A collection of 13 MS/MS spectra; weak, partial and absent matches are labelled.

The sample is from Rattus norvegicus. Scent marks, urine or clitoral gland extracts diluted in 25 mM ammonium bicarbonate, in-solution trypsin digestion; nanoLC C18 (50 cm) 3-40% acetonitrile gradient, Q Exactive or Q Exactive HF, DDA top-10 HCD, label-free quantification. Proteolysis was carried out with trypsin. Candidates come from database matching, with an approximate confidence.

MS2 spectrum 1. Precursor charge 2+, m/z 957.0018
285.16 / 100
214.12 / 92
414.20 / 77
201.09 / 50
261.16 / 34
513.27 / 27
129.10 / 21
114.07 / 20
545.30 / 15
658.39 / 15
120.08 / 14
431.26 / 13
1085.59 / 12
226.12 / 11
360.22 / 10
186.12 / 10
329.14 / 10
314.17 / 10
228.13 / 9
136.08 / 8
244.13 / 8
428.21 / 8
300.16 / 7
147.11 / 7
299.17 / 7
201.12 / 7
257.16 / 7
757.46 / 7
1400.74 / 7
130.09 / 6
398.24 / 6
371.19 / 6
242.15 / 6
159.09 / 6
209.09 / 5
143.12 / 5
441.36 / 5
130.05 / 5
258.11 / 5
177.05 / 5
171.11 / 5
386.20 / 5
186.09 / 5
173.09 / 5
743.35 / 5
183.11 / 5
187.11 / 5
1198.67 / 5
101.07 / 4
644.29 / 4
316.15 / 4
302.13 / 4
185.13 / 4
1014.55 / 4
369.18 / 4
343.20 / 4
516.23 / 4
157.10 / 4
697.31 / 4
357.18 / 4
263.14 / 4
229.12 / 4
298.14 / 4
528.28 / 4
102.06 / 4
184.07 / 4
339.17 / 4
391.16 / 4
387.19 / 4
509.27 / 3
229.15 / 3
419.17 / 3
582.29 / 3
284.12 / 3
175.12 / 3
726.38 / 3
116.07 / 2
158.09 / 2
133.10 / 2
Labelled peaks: [(147.11, "y1 +K"), (261.16, "y2 +N"), (360.22, "y3 +V"), (431.26, "y4 +A"), (545.30, "y5 +N"), (658.39, "y6 +L"), (757.46, "y7 +V"), (1014.55, "y9 +EQ"), (1085.59, "y10 +A"), (1198.67, "y11 +I"), (1400.74, "y13 +SD"), (214.12, "b2 +(+43.01)-GL"), (285.16, "b3 +A"), (414.20, "b4 +E"), (513.27, "b5 +V"), (129.10, "y1-H2O"), (130.09, "y1-NH3"), (244.13, "y2-NH3"), (343.20, "y3-NH3"), (528.28, "y5-NH3"), (582.29, "b6-H2O"), (697.31, "b7-H2O"), (186.12, "a2"), (257.16, "a3"), (386.20, "a4"), (143.12, "int(AV-CO)"), (158.09, "int(NA-CO)"), (171.11, "int(AV)"), (173.09, "int(AE-CO)"), (185.13, "int(LA)"), (186.09, "int(NA)"), (187.11, "int(VS)"), (201.09, "int(AE)"), (201.12, "int(EV-CO)"), (228.13, "int(QV)"), (229.12, "int(EV)"), (258.11, "int(EQ)"), (284.12, "int(VSD-H2O)"), (298.14, "int(EVS-H2O)"), (299.17, "int(LNA)"), (300.16, "int(AEV)"), (302.13, "int(VSD)"), (314.17, "int(LAE)"), (316.15, "int(EVS)"), (329.14, "int(AEQ)"), (339.17, "int(EQV-H2O)"), (357.18, "int(EQV)"), (387.19, "int(AEVS)"), (398.24, "int(VLNA)"), (428.21, "int(AEQV)"), (101.07, "Q immonium"), (102.06, "E immonium")]
Proposed sequence: (+43.01)-GLAEVSDIAEQVLNAVNK (strong)

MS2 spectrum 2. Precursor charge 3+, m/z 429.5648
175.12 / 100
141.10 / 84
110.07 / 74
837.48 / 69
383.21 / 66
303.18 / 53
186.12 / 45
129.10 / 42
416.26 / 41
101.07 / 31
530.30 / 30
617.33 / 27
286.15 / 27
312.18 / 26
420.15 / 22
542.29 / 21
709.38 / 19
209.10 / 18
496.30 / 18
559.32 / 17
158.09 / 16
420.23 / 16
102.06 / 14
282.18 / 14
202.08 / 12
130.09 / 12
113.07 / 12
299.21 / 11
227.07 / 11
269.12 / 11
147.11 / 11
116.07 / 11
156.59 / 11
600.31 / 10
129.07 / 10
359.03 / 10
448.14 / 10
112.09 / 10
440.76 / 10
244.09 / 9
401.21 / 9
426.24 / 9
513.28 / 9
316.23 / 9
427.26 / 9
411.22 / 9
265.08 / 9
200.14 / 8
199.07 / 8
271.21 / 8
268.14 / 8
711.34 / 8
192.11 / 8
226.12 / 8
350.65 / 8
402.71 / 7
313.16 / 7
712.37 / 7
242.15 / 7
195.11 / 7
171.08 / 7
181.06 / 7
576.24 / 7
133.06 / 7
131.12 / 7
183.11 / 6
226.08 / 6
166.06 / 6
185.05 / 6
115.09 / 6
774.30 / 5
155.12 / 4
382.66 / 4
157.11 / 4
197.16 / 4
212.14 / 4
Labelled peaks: [(175.12, "y1 +R"), (303.18, "y2 +Q"), (416.26, "y3 +I"), (530.30, "y4 +N"), (617.33, "y5 +S"), (186.12, "b1 +(+57.02)-K"), (299.21, "b2 +L"), (427.26, "b3 +Q"), (542.29, "b4 +D"), (157.11, "y1-H2O"), (158.09, "y1-NH3"), (286.15, "y2-NH3"), (513.28, "y4-NH3"), (600.31, "y5-NH3"), (282.18, "b2-NH3"), (141.10, "b2-H2O++"), (271.21, "a2"), (101.07, "Q immonium"), (112.09, "R-NH3 immonium")]
Proposed sequence: (+57.02)-KLQDQSNIQR (moderate); K(+57.02)LQDQSNIQR (very weak)

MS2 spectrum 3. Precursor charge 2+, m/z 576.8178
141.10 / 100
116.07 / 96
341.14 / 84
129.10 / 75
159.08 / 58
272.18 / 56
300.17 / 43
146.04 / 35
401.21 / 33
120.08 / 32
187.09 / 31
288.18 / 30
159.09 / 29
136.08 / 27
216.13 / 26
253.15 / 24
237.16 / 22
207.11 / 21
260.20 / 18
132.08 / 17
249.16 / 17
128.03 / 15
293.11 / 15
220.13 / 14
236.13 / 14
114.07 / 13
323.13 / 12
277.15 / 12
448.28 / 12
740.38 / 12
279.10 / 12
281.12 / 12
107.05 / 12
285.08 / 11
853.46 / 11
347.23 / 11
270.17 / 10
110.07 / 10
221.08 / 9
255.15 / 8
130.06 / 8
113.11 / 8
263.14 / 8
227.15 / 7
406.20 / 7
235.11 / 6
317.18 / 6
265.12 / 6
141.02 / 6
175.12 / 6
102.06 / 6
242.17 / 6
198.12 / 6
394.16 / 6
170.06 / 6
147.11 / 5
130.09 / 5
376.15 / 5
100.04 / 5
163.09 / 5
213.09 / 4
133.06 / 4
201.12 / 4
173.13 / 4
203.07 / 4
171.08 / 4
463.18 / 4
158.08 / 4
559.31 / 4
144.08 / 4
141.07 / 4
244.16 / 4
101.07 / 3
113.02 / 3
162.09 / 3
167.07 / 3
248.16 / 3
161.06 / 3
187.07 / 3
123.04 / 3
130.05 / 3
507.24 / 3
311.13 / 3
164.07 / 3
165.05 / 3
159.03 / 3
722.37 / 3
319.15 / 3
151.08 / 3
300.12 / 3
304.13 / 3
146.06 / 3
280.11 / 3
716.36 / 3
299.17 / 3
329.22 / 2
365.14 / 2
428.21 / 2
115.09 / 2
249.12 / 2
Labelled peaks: [(260.20, "y2 +KL"), (347.23, "y3 +S"), (448.28, "y4 +T"), (740.38, "y6 +YE"), (853.46, "y7 +I"), (300.17, "b2 +LW"), (329.22, "y3-H2O"), (559.31, "y5-H2O"), (722.37, "y6-H2O"), (272.18, "a2"), (102.06, "E immonium"), (136.08, "Y immonium"), (159.09, "W immonium")]
Proposed sequence: LWIYETSKL (moderate)

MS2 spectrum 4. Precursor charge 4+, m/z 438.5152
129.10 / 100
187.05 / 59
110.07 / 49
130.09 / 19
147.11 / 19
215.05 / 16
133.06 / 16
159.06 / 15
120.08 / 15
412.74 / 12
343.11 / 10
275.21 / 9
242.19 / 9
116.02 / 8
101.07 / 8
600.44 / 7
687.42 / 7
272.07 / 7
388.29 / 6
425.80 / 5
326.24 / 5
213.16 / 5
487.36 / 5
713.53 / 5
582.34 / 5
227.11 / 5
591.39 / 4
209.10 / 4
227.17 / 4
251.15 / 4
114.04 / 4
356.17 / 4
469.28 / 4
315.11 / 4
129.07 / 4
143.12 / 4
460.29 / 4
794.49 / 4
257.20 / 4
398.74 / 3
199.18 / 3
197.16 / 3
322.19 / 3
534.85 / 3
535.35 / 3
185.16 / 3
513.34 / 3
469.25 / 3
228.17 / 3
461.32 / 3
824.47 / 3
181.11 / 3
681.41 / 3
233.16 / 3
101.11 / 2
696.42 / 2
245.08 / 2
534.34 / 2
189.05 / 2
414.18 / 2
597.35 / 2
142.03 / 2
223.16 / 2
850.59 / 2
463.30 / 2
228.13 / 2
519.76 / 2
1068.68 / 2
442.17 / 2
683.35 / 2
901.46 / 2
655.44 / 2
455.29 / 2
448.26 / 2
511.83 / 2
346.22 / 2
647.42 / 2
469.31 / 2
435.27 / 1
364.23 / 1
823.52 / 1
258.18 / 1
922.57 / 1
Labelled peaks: [(147.11, "y1 +K"), (275.21, "y2 +K"), (388.29, "y3 +L"), (487.36, "y4 +V"), (600.44, "y5 +I"), (713.53, "y6 +L"), (850.59, "y7 +H"), (425.80, "y7++"), (461.32, "y8++ +A"), (1068.68, "y9 +F"), (534.85, "y9++"), (591.39, "y10++ +I"), (655.44, "y11++ +K"), (215.05, "b2 +C(+39.99)A"), (272.07, "b3 +G"), (343.11, "b4 +A"), (442.17, "b5 +V"), (683.35, "b7 +KI"), (901.46, "b9 +FA"), (519.76, "b10++ +H"), (129.10, "y1-H2O"), (130.09, "y1-NH3"), (257.20, "y2-H2O"), (258.18, "y2-NH3"), (116.02, "a1"), (187.05, "a2"), (315.11, "a4"), (414.18, "a5"), (101.07, "int(AG-CO)"), (129.07, "int(AG)"), (181.11, "int(AH-CO)"), (185.16, "int(IV-CO)"), (199.18, "int(LI-CO)"), (209.10, "int(AH)"), (213.16, "int(IV)"), (223.16, "int(HL-CO)"), (227.17, "int(LI)"), (228.13, "int(GAV)"), (228.17, "int(VK)"), (242.19, "int(KI)"), (251.15, "int(HL)"), (322.19, "int(AHL)"), (326.24, "int(LIV)"), (356.17, "int(FAH)"), (364.23, "int(HLI)"), (435.27, "int(AHLI)"), (460.29, "int(KIFA)"), (463.30, "int(HLIV)"), (469.25, "int(IFAH)"), (101.11, "K immonium"), (110.07, "H immonium"), (120.08, "F immonium"), (535.35, "y9++ M+1")]
Proposed sequence: C(+39.99)AGAVKIFAHLIVLKK (moderate)

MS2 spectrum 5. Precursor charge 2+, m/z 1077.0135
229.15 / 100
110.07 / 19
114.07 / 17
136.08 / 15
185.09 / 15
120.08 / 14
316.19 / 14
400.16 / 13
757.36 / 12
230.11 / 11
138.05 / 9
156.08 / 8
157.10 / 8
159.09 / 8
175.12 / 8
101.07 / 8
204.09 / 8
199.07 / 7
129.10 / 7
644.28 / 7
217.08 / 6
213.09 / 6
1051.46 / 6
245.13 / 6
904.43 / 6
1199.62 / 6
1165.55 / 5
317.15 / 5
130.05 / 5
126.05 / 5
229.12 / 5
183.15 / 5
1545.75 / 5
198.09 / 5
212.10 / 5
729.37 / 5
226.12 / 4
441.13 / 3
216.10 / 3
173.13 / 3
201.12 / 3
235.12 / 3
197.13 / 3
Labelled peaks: [(229.15, "y2 +PL"), (316.19, "y3 +S"), (400.16, "b3 +FDH"), (644.28, "b5 +PF"), (757.36, "b6 +I"), (904.43, "b7 +F"), (1051.46, "b8 +M(+15.99)"), (1199.62, "b10-CH4SO"), (729.37, "a6"), (157.10, "int(SP-CO)"), (185.09, "int(SP)"), (198.09, "int(QS-H2O)"), (199.07, "int(ES-H2O)"), (201.12, "int(VE-CO)"), (212.10, "int(TQ-H2O)"), (216.10, "int(QS)"), (217.08, "int(ES)"), (229.12, "int(VE)"), (230.11, "int(TQ)"), (235.12, "int(HP)"), (245.13, "int(PF)"), (317.15, "int(TQS)"), (101.07, "Q immonium"), (110.07, "H immonium"), (120.08, "F immonium")]
Proposed sequence: FDHPFIFM(+15.99)IVESETQSPL (strong)

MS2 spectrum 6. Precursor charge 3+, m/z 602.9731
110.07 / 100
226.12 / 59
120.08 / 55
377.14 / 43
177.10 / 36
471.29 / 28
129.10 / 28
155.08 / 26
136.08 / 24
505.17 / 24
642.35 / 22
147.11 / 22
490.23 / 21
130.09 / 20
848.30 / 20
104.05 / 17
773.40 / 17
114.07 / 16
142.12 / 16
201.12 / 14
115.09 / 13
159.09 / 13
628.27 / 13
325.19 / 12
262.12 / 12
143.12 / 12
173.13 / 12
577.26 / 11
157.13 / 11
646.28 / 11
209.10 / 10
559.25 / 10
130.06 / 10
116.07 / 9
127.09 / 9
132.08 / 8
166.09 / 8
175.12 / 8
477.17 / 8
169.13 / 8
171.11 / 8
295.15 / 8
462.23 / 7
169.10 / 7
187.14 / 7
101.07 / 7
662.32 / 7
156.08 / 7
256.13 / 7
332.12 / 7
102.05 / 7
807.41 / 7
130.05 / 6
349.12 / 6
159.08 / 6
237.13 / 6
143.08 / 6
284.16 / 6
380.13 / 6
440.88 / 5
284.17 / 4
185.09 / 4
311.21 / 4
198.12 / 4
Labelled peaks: [(147.11, "y1 +K"), (471.29, "y4 +PQV"), (642.35, "y6 +GN"), (773.40, "y7 +M"), (262.12, "b2 +(+57.02)-FG"), (377.14, "b3 +D"), (490.23, "b4 +L"), (577.26, "b5 +S"), (129.10, "y1-H2O"), (130.09, "y1-NH3"), (559.25, "b5-H2O"), (646.28, "b6-H2O"), (177.10, "a1"), (462.23, "a4"), (325.19, "int(PQV)"), (101.07, "Q immonium"), (104.05, "M immonium"), (120.08, "F immonium")]
Proposed sequence: (+57.02)-FGDLSSVSAIMGNPQVK (moderate)

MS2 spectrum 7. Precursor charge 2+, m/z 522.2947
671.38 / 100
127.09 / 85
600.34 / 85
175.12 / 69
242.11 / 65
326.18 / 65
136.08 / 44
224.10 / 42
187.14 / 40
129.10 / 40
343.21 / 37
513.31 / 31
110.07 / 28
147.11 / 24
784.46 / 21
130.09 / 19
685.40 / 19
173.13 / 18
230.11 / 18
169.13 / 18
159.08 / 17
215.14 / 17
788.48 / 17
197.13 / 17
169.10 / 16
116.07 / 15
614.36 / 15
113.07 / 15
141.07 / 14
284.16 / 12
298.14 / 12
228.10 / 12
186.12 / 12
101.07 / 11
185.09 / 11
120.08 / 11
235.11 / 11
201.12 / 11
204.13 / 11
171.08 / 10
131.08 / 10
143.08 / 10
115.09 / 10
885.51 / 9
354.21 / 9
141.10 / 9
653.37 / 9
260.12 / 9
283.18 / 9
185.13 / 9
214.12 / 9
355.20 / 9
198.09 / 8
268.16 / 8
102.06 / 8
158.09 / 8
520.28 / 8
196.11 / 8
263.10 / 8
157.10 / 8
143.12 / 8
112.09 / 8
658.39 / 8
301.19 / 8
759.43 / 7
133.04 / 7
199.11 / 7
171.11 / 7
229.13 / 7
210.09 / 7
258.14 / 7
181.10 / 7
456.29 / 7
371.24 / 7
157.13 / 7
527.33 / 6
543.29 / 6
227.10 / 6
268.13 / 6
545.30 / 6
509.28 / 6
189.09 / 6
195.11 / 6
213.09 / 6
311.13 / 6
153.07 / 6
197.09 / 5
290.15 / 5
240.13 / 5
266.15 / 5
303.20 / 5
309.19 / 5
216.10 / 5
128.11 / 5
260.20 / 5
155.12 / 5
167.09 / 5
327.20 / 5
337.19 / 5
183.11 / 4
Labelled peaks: [(175.12, "y1 +R"), (343.21, "y3 +PA"), (456.29, "y4 +I"), (513.31, "y5 +G"), (600.34, "y6 +S"), (671.38, "y7 +A"), (784.46, "y8 +L"), (885.51, "y9 +T"), (159.08, "b2 +AS"), (260.12, "b3 +T"), (158.09, "y1-NH3"), (229.13, "y2-NH3"), (326.18, "y3-NH3"), (653.37, "y7-H2O"), (141.07, "b2-H2O"), (242.11, "b3-H2O"), (355.20, "b4-H2O"), (131.08, "a2"), (198.09, "int(ASG-H2O)"), (216.10, "int(ASG)"), (240.13, "int(SGI-H2O)"), (258.14, "int(SGI)"), (268.16, "int(GIP)"), (112.09, "R-NH3 immonium")]
Proposed sequence: ASTLASGIPAR (moderate)

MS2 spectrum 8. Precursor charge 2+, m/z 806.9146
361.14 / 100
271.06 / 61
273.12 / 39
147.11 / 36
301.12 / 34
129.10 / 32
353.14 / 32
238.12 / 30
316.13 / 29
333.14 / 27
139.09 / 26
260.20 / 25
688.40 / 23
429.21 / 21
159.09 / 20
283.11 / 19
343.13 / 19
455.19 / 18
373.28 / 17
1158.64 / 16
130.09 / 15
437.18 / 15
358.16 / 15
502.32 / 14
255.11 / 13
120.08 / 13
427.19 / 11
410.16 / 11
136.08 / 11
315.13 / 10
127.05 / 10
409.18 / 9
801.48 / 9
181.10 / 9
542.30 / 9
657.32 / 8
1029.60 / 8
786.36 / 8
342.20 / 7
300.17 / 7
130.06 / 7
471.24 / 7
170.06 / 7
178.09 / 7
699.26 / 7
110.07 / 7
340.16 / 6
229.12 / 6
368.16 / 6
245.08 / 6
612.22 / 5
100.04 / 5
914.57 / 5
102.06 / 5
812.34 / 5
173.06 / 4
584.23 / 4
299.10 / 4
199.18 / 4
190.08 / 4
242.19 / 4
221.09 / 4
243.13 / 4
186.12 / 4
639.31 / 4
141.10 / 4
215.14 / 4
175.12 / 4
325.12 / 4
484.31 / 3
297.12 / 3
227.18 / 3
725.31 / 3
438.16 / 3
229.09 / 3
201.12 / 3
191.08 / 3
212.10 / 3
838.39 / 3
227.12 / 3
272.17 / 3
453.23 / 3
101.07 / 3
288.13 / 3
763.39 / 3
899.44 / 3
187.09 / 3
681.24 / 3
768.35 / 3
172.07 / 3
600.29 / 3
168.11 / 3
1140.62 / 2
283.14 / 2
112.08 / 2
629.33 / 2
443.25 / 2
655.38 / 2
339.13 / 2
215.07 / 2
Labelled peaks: no assignments
Proposed sequence: no confident match

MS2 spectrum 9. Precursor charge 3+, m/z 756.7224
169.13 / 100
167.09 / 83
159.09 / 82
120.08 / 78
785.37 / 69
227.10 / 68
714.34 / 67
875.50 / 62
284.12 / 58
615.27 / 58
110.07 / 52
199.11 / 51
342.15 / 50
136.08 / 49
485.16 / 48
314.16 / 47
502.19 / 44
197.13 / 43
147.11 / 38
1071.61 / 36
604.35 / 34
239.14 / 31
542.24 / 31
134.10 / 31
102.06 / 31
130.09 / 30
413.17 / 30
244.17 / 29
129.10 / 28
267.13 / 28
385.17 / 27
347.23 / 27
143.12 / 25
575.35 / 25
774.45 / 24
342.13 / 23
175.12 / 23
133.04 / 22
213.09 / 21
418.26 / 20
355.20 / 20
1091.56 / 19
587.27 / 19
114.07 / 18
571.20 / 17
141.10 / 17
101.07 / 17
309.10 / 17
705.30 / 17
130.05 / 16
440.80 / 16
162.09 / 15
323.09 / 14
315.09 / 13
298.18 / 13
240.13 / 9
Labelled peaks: [(147.11, "y1 +K"), (347.23, "y3 +SL"), (418.26, "y4 +A"), (604.35, "y5 +W"), (774.45, "y7 +GI"), (875.50, "y8 +T"), (1071.61, "y10 +PV"), (342.15, "b2 +(+57.02)-HF"), (502.19, "b3 +C(+57.02)"), (615.27, "b4 +I"), (714.34, "b5 +V"), (785.37, "b6 +A"), (129.10, "y1-H2O"), (130.09, "y1-NH3"), (167.09, "a1"), (314.16, "a2"), (587.27, "a4"), (169.13, "int(PV-CO)"), (197.13, "int(PV)"), (199.11, "int(PE-CO)"), (227.10, "int(PE)"), (284.12, "int(PEG)"), (298.18, "int(PVT)"), (355.20, "int(PVTG)"), (413.17, "int(PEGE)"), (102.06, "E immonium"), (110.07, "H immonium"), (120.08, "F immonium"), (133.04, "C(cam) immonium"), (159.09, "W immonium")]
Proposed sequence: (+57.02)-HFC(+57.02)IVAPEGEPVTGIWASLK (moderate); H(+57.02)FC(+57.02)IVAPEGEPVTGIWASLK (very weak)

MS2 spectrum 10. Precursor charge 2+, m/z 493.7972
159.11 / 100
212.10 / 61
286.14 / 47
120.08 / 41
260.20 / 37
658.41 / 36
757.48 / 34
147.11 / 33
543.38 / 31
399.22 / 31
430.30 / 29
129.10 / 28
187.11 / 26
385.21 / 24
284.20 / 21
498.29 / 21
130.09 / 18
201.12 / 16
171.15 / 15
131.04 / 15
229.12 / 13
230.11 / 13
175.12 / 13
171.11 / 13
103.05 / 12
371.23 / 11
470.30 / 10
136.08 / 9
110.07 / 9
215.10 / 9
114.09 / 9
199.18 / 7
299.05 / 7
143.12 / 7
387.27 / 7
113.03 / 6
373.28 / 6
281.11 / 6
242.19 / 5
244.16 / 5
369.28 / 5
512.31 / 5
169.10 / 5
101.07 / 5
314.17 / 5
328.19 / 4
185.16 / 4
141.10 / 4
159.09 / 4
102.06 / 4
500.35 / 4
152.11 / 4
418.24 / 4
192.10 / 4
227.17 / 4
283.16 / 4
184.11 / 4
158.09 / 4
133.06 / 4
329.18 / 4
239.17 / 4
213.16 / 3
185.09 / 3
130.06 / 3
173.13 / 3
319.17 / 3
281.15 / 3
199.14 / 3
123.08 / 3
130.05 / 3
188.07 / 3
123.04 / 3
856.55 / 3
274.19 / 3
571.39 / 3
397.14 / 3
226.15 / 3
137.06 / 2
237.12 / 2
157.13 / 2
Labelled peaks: [(147.11, "y1 +K"), (260.20, "y2 +I"), (373.28, "y3 +L"), (430.30, "y4 +G"), (543.38, "y5 +I"), (658.41, "y6 +D"), (757.48, "y7 +V"), (856.55, "y8 +V"), (131.04, "b1 +(+43.01)-S"), (230.11, "b2 +V"), (329.18, "b3 +V"), (129.10, "y1-H2O"), (130.09, "y1-NH3"), (242.19, "y2-H2O"), (212.10, "b2-H2O"), (103.05, "a1"), (284.20, "int(IGL)"), (286.14, "int(DIG)"), (314.17, "int(VVD)"), (328.19, "int(VDI)"), (385.21, "int(VDIG)"), (399.22, "int(DIGL)")]
Proposed sequence: (+43.01)-SVVDIGLIK (strong)

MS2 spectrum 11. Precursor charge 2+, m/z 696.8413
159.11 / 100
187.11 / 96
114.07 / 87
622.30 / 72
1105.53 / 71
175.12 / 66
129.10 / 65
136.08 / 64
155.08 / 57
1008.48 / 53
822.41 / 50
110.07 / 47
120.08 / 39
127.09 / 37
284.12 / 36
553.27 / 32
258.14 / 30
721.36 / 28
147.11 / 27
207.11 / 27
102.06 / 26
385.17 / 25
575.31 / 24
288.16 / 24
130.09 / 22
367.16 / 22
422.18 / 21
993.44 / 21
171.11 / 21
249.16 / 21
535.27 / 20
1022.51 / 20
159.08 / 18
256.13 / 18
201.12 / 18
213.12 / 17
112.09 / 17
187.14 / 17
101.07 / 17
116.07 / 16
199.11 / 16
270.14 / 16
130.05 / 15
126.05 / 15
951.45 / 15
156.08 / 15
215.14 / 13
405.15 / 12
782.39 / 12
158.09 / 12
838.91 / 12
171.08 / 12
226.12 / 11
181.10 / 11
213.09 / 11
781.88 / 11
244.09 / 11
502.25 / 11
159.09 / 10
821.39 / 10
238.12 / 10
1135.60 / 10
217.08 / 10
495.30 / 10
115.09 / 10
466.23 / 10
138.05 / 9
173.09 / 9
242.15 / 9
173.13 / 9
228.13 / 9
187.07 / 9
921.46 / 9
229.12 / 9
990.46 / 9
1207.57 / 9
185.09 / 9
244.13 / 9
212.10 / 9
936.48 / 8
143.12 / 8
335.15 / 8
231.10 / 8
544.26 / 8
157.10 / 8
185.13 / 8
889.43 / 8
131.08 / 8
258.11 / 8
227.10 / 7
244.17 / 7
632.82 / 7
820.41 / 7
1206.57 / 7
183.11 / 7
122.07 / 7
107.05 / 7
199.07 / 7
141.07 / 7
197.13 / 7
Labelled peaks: [(175.12, "y1 +R"), (335.15, "y2 +C(+57.02)"), (422.18, "y3 +S"), (535.27, "y4 +L"), (622.30, "y5 +S"), (721.36, "y6 +V"), (822.41, "y7 +T"), (951.45, "y8 +E"), (1008.48, "y9 +G"), (1105.53, "y10 +P"), (553.27, "y10++"), (1206.57, "y11 +T"), (187.11, "b2 +SV"), (288.16, "b3 +T"), (158.09, "y1-NH3"), (405.15, "y3-NH3"), (990.46, "y9-H2O"), (544.26, "y10-H2O++"), (270.14, "b3-H2O"), (159.11, "a2"), (238.12, "int(TPG-H2O)"), (256.13, "int(TPG)"), (284.12, "int(PGE)"), (385.17, "int(TPGE)"), (102.06, "E immonium"), (112.09, "R-NH3 immonium"), (1207.57, "y11 M+1")]
Proposed sequence: SVTPGETVSLSC(+57.02)R (very strong)

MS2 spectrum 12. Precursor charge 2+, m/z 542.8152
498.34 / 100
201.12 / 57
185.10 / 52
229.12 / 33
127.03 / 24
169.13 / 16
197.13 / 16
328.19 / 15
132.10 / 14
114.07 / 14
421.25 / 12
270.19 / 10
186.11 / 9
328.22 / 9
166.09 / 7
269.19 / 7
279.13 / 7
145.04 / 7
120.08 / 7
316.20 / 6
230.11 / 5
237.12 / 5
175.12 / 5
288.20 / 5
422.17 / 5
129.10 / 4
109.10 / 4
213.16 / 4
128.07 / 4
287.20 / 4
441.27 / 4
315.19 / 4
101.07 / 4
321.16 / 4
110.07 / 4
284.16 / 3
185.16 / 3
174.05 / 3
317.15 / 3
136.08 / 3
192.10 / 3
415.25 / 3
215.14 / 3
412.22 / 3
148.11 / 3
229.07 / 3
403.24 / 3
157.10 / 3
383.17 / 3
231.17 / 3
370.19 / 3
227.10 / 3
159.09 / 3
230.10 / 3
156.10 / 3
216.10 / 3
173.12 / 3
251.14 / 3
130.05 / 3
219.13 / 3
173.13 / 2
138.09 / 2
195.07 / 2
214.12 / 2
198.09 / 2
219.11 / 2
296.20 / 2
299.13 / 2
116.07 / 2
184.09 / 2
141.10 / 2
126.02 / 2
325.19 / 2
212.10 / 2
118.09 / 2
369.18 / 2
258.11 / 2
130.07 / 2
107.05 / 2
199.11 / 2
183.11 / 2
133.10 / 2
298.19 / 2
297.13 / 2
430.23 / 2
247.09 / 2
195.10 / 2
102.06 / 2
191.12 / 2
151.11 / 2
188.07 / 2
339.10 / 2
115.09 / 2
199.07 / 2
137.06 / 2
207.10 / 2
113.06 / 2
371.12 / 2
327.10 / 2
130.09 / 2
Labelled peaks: [(132.10, "y1 +L"), (231.17, "y2 +V"), (328.22, "y3 +P"), (415.25, "y4 +S"), (229.12, "b2 +DI"), (328.19, "b3 +V"), (441.27, "b4 +L"), (213.16, "y2-H2O"), (201.12, "a2"), (284.16, "int(SPV)"), (299.13, "int(TQS-H2O)"), (317.15, "int(TQS)"), (412.22, "int(QSPV)"), (430.23, "int(LTQS)"), (101.07, "Q immonium")]
Proposed sequence: DIVLTQSPVL (very strong)

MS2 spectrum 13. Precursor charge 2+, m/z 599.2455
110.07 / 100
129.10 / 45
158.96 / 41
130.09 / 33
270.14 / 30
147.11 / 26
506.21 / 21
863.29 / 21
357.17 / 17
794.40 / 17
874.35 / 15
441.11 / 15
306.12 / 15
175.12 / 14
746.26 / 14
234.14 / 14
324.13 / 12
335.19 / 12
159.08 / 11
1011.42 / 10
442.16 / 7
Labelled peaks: [(147.11, "y1 +K"), (234.14, "y2 +S"), (335.19, "y3 +T"), (874.35, "y7"), (1011.42, "y8 +H"), (506.21, "y8++"), (324.13, "b3 +GEH"), (863.29, "b7"), (129.10, "y1-H2O"), (130.09, "y1-NH3"), (306.12, "b3-H2O"), (159.08, "a2"), (110.07, "H immonium")]
Proposed sequence: GEHC(+57.02)EIDTSK and a sodium ion in place of a proton (+21.982 Da), position not fixed by the fragments (strong)